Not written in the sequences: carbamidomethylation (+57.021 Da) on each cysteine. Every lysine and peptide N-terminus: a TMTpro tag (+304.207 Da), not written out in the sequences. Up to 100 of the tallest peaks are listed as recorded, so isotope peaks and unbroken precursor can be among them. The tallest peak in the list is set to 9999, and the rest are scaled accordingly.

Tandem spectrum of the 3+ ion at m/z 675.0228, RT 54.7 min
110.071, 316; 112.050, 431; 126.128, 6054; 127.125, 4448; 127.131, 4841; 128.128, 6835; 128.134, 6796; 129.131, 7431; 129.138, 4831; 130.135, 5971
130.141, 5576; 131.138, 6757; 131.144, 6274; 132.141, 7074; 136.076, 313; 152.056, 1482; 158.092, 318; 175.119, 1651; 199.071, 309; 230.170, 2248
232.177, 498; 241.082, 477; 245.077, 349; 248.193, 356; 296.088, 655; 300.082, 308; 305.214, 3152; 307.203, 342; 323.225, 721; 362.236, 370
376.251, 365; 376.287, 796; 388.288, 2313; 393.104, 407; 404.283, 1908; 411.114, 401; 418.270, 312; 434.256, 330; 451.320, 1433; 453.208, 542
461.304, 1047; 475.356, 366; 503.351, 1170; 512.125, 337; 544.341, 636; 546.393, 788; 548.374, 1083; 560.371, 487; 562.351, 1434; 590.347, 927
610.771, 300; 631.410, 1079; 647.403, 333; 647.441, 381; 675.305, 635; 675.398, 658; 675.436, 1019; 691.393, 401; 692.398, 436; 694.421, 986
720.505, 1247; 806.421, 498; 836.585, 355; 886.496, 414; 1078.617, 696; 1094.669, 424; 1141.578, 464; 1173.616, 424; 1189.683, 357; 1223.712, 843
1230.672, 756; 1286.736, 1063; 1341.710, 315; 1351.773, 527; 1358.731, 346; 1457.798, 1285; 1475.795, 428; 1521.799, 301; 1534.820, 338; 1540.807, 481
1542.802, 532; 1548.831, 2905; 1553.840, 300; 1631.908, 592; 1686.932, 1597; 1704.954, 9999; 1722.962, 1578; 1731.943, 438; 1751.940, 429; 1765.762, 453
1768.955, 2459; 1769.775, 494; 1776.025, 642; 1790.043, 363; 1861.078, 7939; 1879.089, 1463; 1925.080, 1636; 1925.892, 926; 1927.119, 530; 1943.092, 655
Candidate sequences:
1. VVQM[Oxidation]S[Phospho]NEDIKR, probable, 90%
Modifications: oxidation on M4 and phosphorylation on S5; Chemical formula: C70[13C]14H146N19[15N]4O29PS; Backbone bonds with an ion: 7 of 10; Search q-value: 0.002; From protein: Ephrin type-A receptor 2 (Epha2, Q03145); Location: 937-947; Taxon: Mus musculus; Measured neutral mass: 2022.047 Da; Order taken from the database: M4-S5, N6-E7, I9-K10
Ion assignments: reporter = 126.128, reporter = 127.125, reporter = 127.131, reporter = 128.128, reporter = 128.134, reporter = 129.131, reporter = 129.138, reporter = 130.135, reporter = 130.141, reporter = 131.138, reporter = 131.144, reporter = 132.141, y1-NH3 = 158.092, y1 = 175.119, tag ion = 305.214, a1 = 376.287, b1 = 404.283, y4(2+) = 418.270, a2 = 475.356, b2 = 503.351, b3 = 631.410, y3 = 720.505, y6 = 1078.617, y10-H3PO4 = 1521.799

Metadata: Sample origin: Mus musculus. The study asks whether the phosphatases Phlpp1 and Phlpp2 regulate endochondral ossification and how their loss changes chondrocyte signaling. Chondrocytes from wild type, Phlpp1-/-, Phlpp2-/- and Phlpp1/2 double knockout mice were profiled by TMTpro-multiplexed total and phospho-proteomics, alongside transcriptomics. Experimental condition: material: chondrocytes; extract: phosphopeptide enriched (Fe-NTA); fraction: 09. Digestion was done with trypsin. Acquisition was done on Orbitrap Fusion Lumos.